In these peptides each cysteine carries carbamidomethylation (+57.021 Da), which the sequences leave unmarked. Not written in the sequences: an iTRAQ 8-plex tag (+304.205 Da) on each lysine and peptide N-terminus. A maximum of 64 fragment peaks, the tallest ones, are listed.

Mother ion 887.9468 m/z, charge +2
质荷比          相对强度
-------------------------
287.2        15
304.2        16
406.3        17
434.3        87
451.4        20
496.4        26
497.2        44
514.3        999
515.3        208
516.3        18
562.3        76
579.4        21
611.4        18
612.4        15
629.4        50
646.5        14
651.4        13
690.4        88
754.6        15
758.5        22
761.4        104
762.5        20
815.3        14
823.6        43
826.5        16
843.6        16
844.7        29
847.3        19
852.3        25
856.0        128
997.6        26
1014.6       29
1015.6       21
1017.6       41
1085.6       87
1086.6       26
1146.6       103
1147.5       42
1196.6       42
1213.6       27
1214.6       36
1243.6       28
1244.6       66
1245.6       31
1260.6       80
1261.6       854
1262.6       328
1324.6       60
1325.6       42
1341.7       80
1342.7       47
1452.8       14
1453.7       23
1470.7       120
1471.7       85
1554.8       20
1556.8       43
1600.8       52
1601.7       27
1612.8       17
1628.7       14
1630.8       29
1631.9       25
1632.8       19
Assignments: 304.2 -> y2+ | 434.3 -> b1+ | 496.4 -> y4-H2O+ | 497.2 -> y4-NH3+ | 514.3 -> y4+ | 515.3 -> y4+ iso1 | 562.3 -> b2+ | 611.4 -> y5-H2O+ | 629.4 -> y5+ | 690.4 -> b3+ | 758.5 -> y6+ | 761.4 -> b4+ | 762.5 -> b4+ iso1 | 997.6 -> y8-NH3+ | 1014.6 -> y8+ | 1015.6 -> y8+ iso1 | 1017.6 -> b6+ | 1085.6 -> y9+ | 1086.6 -> y9+ iso1 | 1146.6 -> b7+ | 1147.5 -> b7+ iso1 | 1196.6 -> y10-NH3+ | 1213.6 -> y10+ | 1243.6 -> b8-H2O+ | 1244.6 -> b8-NH3+ | 1245.6 -> b8-NH3+ iso1 | 1261.6 -> b8+ | 1262.6 -> b8+ iso1 | 1324.6 -> y11-NH3+ | 1325.6 -> y11-NH3+ iso1 | 1453.7 -> b10-H2O+ | 1600.8 -> b11+ | 1601.7 -> b11+ iso1
Leading candidate: EQQAQQEDPIER
Conf.: 99%
Lower-ranked matches: n/a
Order not fixed by the main ion series: P9-I10

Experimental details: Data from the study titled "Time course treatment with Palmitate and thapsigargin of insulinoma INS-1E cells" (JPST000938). Species sampled: Rattus rattus. Conditions of this sample: material: INS-1E insulinoma cells; strain: INS-1E. Peptides were generated by digestion with trypsin. The instrument in this experiment was LTQ Orbitrap Velos; ions were fragmented by CID. Low-resolution MS/MS; allow 0.5 m/z on fragment masses.